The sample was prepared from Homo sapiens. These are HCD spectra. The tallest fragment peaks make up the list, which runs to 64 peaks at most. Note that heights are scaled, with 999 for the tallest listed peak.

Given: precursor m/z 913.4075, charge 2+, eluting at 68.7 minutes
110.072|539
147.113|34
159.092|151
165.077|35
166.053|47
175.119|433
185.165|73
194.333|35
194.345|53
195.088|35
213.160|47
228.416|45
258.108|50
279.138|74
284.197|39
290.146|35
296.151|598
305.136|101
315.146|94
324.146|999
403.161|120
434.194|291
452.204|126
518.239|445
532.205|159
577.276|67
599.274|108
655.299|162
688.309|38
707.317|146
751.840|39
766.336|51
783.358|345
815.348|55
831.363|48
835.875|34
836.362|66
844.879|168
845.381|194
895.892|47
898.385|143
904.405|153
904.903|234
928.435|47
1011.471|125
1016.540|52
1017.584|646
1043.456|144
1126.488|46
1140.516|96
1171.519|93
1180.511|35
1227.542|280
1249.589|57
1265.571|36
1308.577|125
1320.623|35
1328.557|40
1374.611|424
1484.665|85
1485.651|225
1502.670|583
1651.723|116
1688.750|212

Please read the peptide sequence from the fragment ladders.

Neutral mass 1824.800 Da (precursor m/z 913.4075, 2+).

In the y series, reading runs from the C-terminus and begins at water plus a proton (19.018):
y1 175.119: +156.101 = R
y2 290.146: +115.027 = D
y4 518.239: +228.093 = perhaps D + L/I, or E + V, or M + P, or N + N (order unknown)
y5 655.299: +137.060 = H
y6 783.358: +128.059 = Q
y7 898.385: +115.027 = D
y8 1011.471: +113.086 = L/I
y9 1140.516: +129.045 = E
y10 1227.542: +87.026 = S
y11 1374.611: +147.069 = F
y12 1502.670: +128.059 = Q
y13 1688.750: +186.080 = W
Interval from the last y ion to the full peptide (MH+): 137.06 = H

b ions in order from the N-terminus, measured from a proton (1.007):
b2 324.146: +323.139 = perhaps H + W (order unknown)
b3 452.204: +128.058 = Q
b4 599.274: +147.070 = F
b6 815.348: +216.074 = perhaps D + T, or E + S (order unknown)
b7 928.435: +113.087 = L/I
b8 1043.456: +115.021 = D
b9 1171.519: +128.063 = Q
b10 1308.577: +137.058 = H

The steps fix HWQFSELDQH[228.093 Da]DR, where a mass stands for residues that they leave open. Mass does not tell L from I, so L stands for either.

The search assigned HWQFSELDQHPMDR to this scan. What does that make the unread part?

PM weighs 228.093, for the gap of 228.093.
The whole peptide comes to 1824.800 Da, against 1824.800 measured.

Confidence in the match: confident, 99%
Matched peaks: H immonium at 110.072; W immonium at 159.092; y1 at 175.119; y2 at 290.146; a2 at 296.151; internal-WQ at 315.146; b2 at 324.146; b3-H2O at 434.194; b3 at 452.204; y4 at 518.239; b4 at 599.274; y5 at 655.299; y12^2 at 751.840; y6-NH3 at 766.336; y6 at 783.358; b6 at 815.348; y13-H2O^2 at 835.875; y13-NH3^2 at 836.362; y13^2 at 844.879; y13^2 isotope at 845.381; y7 at 898.385; precursor-H2O^2 at 904.405; precursor-NH3^2 at 904.903; b7 at 928.435; y8 at 1011.471; b8 at 1043.456; y9 at 1140.516; b9 at 1171.519; y10 at 1227.542; b10 at 1308.577; y11 at 1374.611; y12-H2O at 1484.665; y12-NH3 at 1485.651; y12 at 1502.670; y13 at 1688.750